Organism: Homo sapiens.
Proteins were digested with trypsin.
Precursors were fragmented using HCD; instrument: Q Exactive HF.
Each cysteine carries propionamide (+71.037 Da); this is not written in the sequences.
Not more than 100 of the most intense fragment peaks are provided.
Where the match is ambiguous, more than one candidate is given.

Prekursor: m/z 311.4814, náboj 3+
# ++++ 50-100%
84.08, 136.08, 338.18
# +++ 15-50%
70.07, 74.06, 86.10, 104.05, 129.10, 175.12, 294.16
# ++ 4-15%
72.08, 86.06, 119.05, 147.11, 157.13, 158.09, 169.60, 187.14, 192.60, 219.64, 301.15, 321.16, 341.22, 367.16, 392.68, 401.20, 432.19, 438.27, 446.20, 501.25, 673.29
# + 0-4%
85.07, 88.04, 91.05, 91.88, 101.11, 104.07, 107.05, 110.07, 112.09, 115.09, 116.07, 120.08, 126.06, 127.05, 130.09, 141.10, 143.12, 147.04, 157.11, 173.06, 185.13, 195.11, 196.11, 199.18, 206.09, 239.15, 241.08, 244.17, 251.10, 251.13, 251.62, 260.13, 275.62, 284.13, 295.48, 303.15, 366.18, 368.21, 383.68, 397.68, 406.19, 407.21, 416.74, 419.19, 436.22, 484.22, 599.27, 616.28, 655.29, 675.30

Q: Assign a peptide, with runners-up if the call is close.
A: MKGDYYR
Match probability: 99%

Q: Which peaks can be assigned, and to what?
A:
imm(K-NH3) 84.08
imm(D) 88.04
imm(K) 101.11
imm(M) 104.05
imm(R-NH3) 112.09
imm(Y) 136.08
y1-H2O 157.11
y1-NH3 158.09
y2^2 169.60
internal GD 173.06
y1 175.12
y3^2 251.13
internal KGD 301.15
y2-NH3 321.16
y2 338.18
y6-NH3^2 392.68
y6^2 401.20
b4 432.19
y3-NH3 484.22
y3 501.25
y4 616.28
y5-H2O 655.29
y5 673.29

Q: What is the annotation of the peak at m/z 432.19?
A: That's b4 at m/z 432.19, in other words the first 4 residues (MKGD), charge 1+.

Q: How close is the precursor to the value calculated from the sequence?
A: The calculated value is m/z 311.4813, and the resulting error is +0.2 ppm.

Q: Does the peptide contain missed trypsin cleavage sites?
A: Cleavage did not occur after K2; the total is 1.

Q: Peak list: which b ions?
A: b4.